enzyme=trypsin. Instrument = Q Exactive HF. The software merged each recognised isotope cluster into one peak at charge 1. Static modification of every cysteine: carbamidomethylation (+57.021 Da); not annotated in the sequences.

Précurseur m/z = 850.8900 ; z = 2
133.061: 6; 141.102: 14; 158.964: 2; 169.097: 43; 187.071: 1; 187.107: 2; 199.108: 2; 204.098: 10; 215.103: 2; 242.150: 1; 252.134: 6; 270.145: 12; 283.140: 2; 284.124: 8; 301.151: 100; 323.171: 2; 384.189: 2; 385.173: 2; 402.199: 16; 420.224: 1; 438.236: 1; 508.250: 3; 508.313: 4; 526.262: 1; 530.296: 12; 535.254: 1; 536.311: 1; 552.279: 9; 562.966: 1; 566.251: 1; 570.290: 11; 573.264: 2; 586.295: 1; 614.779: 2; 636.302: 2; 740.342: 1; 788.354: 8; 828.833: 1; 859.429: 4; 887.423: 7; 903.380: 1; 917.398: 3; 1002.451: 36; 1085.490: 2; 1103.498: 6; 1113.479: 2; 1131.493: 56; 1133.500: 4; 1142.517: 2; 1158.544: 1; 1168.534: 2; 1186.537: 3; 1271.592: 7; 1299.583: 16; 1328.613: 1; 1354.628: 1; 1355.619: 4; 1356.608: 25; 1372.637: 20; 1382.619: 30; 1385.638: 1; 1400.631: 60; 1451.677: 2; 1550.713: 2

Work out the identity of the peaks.
y1 133.061, y2 204.098, y3 301.151, y4 402.199, y6 570.290, b2 215.103, b5 573.264, b7 788.354, b8 887.423, b9 1002.451, b10 1131.493, b10^2+ 566.251, b11^2+ 614.779, b12 1299.583, b13 1400.631, y2-17 187.071, y3-18 283.140, y4-18 384.189, y4-17 385.173, y6-18 552.279, b3-18 284.124, b10-18 1113.479, b13-18 1382.619, b14-18^2+ 740.342, b15-18 1550.713, a2 187.107, a8 859.429, a10 1103.498, a12 1271.592, a13 1372.637, internal PA-28 141.102, internal PA 169.097, internal TP 199.108, internal PAT-18 252.134, internal PAT 270.145, internal PATPA 438.236

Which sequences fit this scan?
- VDSDRTNVDEPATPAN - 0.99

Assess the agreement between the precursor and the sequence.
Theoretical m/z = 850.8897, thus error = +0.3 ppm.